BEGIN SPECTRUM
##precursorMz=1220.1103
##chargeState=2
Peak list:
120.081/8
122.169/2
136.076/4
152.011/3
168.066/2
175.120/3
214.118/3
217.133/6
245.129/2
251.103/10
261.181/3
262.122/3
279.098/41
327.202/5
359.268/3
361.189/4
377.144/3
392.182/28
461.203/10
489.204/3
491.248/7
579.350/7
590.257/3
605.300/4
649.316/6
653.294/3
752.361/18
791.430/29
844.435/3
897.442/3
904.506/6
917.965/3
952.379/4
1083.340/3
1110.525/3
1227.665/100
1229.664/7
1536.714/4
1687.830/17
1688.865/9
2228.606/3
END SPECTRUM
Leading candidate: DYIVNFPFSEPPELPDGYIVK, 99%
Mods: none; Chemical formula: C117H167N23O34; Calculated mass: 2438.2046 Da; Precursor error: +0.6 ppm; Share of listed intensity explained: 79%; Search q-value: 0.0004; Protein match: ATP-binding cassette protein, putative (Tb10.329.0040, Q389P2); Protein positions: 376-396; Species: Trypanosoma brucei; Observed mass: 2438.206 Da
Annotated peaks:
1227.665	y11
279.098	b2
791.430	y7
392.182	b3
752.361	b6
461.203	internal-PFSE
251.103	a2
120.081	imm(F)
491.248	b4
579.350	y5
649.316	internal-PPELPD
217.133	internal-FP-CO
904.506	y8
327.202	internal-IVN
136.076	imm(Y)
605.300	b5
361.189	internal-VNF
844.435	y15++
917.965	y16++
359.268	y3
214.118	internal-VN
245.129	internal-FP

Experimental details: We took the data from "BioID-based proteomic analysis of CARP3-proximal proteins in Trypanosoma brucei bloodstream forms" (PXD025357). The sample derives from Trypanosoma brucei. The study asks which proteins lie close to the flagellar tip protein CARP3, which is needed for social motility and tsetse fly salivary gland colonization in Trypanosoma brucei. Experimental condition: material: cells; time: bloodstream form. Cleaved with trypsin. Instrument | Q Exactive. Processing: isotope clusters collapsed and converted to charge 1; other peaks left as measured.